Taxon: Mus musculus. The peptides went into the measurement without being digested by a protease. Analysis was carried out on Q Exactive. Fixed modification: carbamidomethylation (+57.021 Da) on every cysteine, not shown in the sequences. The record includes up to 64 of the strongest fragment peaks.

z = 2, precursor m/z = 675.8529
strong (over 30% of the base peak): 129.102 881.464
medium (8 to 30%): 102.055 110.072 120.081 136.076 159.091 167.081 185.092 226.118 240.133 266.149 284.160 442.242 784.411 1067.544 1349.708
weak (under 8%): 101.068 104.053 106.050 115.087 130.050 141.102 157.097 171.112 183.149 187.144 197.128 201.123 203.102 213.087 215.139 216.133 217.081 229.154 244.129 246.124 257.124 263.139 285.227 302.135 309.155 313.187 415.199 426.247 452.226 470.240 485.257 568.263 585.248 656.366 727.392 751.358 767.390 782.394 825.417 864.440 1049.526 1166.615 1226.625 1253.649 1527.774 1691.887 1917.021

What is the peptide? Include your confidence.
{"PSVWPGPCRPVV": "98%"}

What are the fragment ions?
157.097 (a2); 159.091 (W immonium); 167.081 (b2-H2O); 185.092 (b2); 197.128 (int PV); 266.149 (b3-H2O); 284.160 (b3); 442.242 (a4); 452.226 (b4-H2O); 470.240 (b4); 568.263 (int PGPCR); 727.392 (y6); 767.390 (y7-NH3); 784.411 (y7); 864.440 (y8-NH3); 881.464 (y8); 1067.544 (y9); 1166.615 (y10); 1253.649 (y11)

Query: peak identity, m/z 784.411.
For m/z 784.411, the assignment is y7: the last 7 residues (GPCRPVV), charge 1+.

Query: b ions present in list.
b2, b3 and b4.

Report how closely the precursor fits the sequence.
Against the calculated m/z of 675.8530, the error is -0.1 ppm.

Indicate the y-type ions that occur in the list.
y6, y7, y8, y9, y10 and y11.